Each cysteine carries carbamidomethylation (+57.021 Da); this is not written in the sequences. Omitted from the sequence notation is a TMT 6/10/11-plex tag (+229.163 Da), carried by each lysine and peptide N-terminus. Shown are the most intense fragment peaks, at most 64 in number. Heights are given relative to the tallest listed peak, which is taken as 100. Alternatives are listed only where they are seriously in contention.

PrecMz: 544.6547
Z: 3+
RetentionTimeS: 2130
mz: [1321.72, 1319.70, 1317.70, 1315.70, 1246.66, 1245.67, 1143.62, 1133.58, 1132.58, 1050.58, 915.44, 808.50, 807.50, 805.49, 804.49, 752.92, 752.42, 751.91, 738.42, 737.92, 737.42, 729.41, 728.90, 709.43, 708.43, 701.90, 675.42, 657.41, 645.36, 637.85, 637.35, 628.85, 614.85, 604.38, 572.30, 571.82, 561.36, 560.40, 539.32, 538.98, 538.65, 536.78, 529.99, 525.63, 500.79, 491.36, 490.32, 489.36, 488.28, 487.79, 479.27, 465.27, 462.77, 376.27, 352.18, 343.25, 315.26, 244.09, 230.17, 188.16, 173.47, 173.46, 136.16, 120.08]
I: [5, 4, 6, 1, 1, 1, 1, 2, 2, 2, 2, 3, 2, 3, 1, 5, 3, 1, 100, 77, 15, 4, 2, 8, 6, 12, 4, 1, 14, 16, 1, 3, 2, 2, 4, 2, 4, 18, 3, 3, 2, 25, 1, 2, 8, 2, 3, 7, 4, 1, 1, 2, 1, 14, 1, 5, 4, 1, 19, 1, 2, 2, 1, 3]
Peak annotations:
376.27  y1
489.36  y2
560.40  y3
462.77  y6(2+)
571.82  y8(2+)
645.36  y9(2+)
343.25  b1
490.32  b2
561.36  b3
708.43  b4
807.50  b5
315.26  a1
538.65  p-H2O(3+)
538.98  p-NH3(3+)
120.08  imm. F
230.17  tag ion
539.32  p-NH3(3+) 13C
Assignment: LFAFVQDALK with a sodium ion in place of a proton (+21.982 Da) (unlocalised)
Confidence: 90%
Protein match: coproporphyrinogen oxidase (CTHT_0005000, G0RY10)
Location: 234-243
Species: Chaetomium thermophilum
Observed mass: 1630.942 Da

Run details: The sample under study is from Thermochaetoides thermophila. Conditions of this sample: strain: CGMCC 3.17990; material: mycelium; medium: CCM medium; time: 3 days growth; temperature: 30, 50 and 55 °C mixed in one TMT set; fraction: 7. Enzyme used for proteolysis: trypsin. Recorded with HCD fragmentation (instrument: Q Exactive Plus).